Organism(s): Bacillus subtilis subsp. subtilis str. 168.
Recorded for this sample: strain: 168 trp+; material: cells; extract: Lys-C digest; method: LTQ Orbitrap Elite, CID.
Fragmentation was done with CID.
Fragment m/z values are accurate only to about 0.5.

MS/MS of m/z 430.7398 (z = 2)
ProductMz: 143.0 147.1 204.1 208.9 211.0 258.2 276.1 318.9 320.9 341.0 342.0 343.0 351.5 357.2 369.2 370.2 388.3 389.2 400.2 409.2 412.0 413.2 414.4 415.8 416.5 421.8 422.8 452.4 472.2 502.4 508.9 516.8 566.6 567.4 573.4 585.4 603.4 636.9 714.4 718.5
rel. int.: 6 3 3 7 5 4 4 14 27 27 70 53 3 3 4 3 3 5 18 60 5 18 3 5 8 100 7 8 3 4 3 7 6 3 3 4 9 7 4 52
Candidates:
1. [Carbamyl]-VDTILEK 80%
Explained peaks: 421.8 (p-H2O++), 718.5 (y6), 603.4 (y5), 143.0 (b1), 389.2 (y3), 714.4 (b6), 276.1 (y2), 502.4 (y4), 472.2 (b4), 147.1 (y1), 567.4 (b5-H2O)